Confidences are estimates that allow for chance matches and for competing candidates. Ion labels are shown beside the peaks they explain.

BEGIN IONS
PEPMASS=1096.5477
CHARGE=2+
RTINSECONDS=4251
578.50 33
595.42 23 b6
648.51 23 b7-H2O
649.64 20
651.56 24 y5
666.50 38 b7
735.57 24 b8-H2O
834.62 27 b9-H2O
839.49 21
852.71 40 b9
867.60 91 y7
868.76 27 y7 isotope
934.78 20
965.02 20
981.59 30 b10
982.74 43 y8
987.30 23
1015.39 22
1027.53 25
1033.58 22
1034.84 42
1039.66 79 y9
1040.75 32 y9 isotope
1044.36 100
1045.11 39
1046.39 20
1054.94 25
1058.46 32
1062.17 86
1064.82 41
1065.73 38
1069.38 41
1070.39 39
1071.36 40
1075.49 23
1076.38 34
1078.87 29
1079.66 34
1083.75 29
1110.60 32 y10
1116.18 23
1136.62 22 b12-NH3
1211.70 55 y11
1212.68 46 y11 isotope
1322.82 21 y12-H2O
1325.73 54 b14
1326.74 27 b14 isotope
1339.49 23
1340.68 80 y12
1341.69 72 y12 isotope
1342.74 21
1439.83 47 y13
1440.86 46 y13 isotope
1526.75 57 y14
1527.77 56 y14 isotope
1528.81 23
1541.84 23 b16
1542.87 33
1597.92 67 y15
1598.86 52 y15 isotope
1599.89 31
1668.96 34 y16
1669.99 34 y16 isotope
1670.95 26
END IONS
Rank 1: KNGQ(-17.03)LAASVETAGDSELFLMK
Est. probability: 60%
Runners-up: KN(-17.03)GQLAASVETAGDSELFLMK (15%); other (25%)
The fragments leave the site open.
Neutral mass: 2191.081 Da

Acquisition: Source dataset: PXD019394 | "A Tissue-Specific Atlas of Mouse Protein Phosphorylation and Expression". This sample is of Mus musculus origin. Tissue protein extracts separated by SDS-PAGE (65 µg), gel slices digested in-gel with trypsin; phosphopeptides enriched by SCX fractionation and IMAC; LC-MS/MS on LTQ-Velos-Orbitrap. Recorded for this sample: run type: fraction series; material: brain; extract: whole proteome, in-gel tryptic digest; fraction: 7. The digestion used trypsin. The spectra were recorded with CID fragmentation. Expect fragment mass errors of up to 0.5 m/z.